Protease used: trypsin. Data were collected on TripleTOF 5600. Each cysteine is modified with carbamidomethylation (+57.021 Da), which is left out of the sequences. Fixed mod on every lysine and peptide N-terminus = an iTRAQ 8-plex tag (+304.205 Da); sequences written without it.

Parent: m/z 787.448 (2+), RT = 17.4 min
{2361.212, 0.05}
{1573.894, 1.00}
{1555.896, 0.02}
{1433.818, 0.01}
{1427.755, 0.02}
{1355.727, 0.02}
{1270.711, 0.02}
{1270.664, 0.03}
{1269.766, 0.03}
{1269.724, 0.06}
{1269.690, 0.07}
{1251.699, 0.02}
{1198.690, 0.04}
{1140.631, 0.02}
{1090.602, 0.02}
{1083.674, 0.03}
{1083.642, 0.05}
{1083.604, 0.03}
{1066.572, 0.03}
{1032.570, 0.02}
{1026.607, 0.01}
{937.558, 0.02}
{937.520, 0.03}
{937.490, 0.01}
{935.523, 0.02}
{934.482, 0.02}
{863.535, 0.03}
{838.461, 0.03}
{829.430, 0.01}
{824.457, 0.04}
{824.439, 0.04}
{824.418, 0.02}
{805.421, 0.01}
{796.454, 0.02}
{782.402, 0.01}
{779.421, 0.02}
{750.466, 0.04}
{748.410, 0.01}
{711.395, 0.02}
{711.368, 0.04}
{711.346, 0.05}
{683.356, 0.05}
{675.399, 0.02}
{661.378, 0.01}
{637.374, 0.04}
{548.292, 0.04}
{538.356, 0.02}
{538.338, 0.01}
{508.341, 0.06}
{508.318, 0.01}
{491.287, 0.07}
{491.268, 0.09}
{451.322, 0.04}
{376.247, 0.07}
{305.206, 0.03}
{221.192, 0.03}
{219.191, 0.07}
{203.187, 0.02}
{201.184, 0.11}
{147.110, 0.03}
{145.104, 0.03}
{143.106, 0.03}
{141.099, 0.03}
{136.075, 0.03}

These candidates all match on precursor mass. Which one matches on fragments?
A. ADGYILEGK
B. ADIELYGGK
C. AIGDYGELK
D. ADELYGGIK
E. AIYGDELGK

Candidate A: ADGYILEGK. Per candidate, the matched b and y ions number 14 for A, 6 for B, 5 for C, 4 for D and 6 for E.

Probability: 99%
Fragment ions: 136.075 [immonium Y], 376.247 [b1+], 451.322 [y1+], 491.268 [b2+], 508.341 [y2+], 548.292 [b3+], 637.374 [y3+], 711.368 [b4+], 750.466 [y4+], 824.439 [b5+], 863.535 [y5+], 937.520 [b6+], 1026.607 [y6+], 1066.572 [b7+], 1083.642 [y7+], 1573.894 [prec+]